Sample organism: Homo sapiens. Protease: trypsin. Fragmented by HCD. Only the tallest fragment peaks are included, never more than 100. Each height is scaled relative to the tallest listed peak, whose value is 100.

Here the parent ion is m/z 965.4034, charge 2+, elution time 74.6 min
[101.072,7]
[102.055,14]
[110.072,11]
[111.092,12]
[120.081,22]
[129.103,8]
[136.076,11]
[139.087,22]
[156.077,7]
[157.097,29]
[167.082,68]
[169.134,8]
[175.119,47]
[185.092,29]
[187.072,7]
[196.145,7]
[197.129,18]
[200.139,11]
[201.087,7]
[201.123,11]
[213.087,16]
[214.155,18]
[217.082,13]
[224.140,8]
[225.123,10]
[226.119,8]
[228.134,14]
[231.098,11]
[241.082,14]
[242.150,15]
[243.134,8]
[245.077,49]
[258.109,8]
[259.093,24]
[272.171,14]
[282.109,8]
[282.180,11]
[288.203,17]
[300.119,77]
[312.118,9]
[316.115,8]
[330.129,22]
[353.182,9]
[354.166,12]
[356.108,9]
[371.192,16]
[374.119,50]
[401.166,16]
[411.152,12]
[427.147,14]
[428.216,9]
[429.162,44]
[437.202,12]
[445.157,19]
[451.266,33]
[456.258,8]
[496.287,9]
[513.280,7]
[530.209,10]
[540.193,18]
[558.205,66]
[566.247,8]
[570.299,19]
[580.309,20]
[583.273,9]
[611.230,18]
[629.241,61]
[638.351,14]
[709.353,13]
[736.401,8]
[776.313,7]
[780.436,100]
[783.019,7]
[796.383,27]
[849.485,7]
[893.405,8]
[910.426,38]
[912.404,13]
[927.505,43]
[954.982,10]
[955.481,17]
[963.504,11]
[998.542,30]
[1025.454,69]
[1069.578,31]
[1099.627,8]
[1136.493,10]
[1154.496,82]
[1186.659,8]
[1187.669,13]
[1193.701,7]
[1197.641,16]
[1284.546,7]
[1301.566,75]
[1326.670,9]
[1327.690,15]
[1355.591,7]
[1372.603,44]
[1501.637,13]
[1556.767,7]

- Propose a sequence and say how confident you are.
  [Acetyl]-AADEEAFEDNSEEYIR (prob. 0.99)

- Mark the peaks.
  y9 at 1154.496 | b3 at 300.119 | y10 at 1301.566 | y8 at 1025.454 | b2-H2O at 167.082 | b5 at 558.205 | b6 at 629.241 | int DEE at 374.119 | int DE at 245.077 | y1 at 175.119 | y11 at 1372.603 | b4 at 429.162 | y7 at 910.426 | y3 at 451.266 | b2 at 185.092 | a2 at 157.097 | y6 at 796.383 | int EE at 259.093 | int EEA at 330.129 | imm(F) at 120.081 | y4 at 580.309 | int ADEE at 445.157 | b6-H2O at 611.230 | b5-H2O at 540.193 | y2 at 288.203 | a4 at 401.166 | imm(E) at 102.055 | int EE-H2O at 241.082 | y12 at 1501.637 | y5 at 709.353 | int SE at 217.082 | b4-H2O at 411.152 | int EE-CO at 231.098 | imm(Y) at 136.076 | y9-H2O at 1136.493 | a5 at 530.209 | int EEA-H2O at 312.118 | int DEE-H2O at 356.108 | b3-H2O at 282.109 | int ADE at 316.115 | y7-NH3 at 893.405 | b7 at 776.313 | int AD at 187.072 | y10-NH3 at 1284.546 | int EA at 201.087

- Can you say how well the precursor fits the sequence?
  The mass error is +0.5 ppm, as the calculated m/z is 965.4029.

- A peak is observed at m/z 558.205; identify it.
  mz=558.205; ion=b5; description=the first 5 residues (AADEE), charge 1+

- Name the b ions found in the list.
  b2, b3, b4, b5, b6 and b7.